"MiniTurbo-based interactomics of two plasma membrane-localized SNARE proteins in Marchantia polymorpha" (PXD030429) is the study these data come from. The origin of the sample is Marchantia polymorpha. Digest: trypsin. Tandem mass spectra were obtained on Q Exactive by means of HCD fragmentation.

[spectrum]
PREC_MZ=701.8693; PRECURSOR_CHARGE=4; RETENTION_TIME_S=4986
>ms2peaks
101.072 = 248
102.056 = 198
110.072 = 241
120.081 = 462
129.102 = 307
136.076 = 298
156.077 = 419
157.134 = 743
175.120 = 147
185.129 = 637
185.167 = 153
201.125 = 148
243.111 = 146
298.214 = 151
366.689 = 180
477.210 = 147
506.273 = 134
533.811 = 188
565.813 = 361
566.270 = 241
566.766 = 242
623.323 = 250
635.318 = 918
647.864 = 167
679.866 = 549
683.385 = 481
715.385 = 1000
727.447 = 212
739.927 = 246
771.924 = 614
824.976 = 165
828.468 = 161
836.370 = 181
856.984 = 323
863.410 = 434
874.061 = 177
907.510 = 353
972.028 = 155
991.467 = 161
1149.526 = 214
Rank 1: RSVYEPMQTGLIAIDSM(+15.99)IPIGRGQR - secure
Precursor error: +0.3 ppm
Explained intensity: 78%
Bond coverage: 13 of 24
Protein: ATP synthase subunit alpha, chloroplastic (atpA, P06283)
Organism: Marchantia polymorpha
Annotation: imm(Q) = 101.07, imm(E) = 102.06, imm(Y) = 136.08, internal IA-CO = 157.13, y_1 = 175.12, internal IA = 185.13, internal LIA = 298.21, b_6^2 = 366.69, b_4 = 506.27, y_10-CH4SO^2 = 533.81, y_10^2 = 565.81, b_10-H2O^2 = 566.27, b_10-NH3^2 = 566.77, y_11^2 = 623.32, b_5 = 635.32, y_12-CH4SO^2 = 647.86, y_12^2 = 679.87, y_13-CH4SO^2 = 683.39, y_13^2 = 715.39, y_14-CH4SO^2 = 739.93, y_14^2 = 771.92, y_16-CH4SO^2 = 824.98, y_15^2 = 828.47, y_16^2 = 856.98, b_7 = 863.41, y_17^2 = 907.51, b_8 = 991.47, b_10 = 1149.53